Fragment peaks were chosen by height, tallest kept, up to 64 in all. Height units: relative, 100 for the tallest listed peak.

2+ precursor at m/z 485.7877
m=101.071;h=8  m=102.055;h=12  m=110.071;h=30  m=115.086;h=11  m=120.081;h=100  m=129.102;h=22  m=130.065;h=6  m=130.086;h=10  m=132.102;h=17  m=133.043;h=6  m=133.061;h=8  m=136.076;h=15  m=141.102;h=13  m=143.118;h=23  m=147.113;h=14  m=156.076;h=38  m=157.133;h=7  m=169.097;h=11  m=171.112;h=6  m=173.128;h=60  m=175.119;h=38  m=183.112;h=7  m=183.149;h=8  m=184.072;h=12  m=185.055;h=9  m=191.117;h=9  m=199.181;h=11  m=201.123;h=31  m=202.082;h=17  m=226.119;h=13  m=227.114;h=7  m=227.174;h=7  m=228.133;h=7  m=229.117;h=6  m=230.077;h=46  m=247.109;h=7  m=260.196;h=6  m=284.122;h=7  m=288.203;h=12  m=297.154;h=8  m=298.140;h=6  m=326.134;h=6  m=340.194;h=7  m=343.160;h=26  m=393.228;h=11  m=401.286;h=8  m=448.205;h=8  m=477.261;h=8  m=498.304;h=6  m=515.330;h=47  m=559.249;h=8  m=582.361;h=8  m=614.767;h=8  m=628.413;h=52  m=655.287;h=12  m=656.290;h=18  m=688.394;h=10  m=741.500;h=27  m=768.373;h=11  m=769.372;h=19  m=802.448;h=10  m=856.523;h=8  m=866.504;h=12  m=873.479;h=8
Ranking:
#1 NDLLNIIR, probability 0.99
Modified residues: none | Elemental formula: C42H75N13O13 | Theoretical neutral mass: 969.5607 Da | Error: +0.1 ppm | Matched intensity: 28% | Bond coverage: 7 of 7 | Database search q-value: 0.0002 | From protein: Telomeric repeat-binding factor 2 (TERF2, Q15554) | Location: 235-242 | Species: Homo sapiens | Order not fixed by the main ion series: none
Interpreted peaks: y1+ 175.119, y2+ 288.203, y3+ 401.286, y4+ 515.330, y5+ 628.413, y6+ 741.500, y7+ 856.523, b2+ 230.077, b3+ 343.160, y4-NH3+ 498.304, b3-NH3+ 326.134, a2+ 202.082

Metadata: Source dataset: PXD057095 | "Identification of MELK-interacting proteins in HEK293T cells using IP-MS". Sample origin: Homo sapiens. Recorded for this sample: strain: HEK293T; material: cell lysate; extract: anti-FLAG immunoprecipitate, 3×FLAG peptide eluate; time: 48 h after transfection. The digestion used trypsin. Fragmentation was carried out by HCD, with Q Exactive HF as the instrument.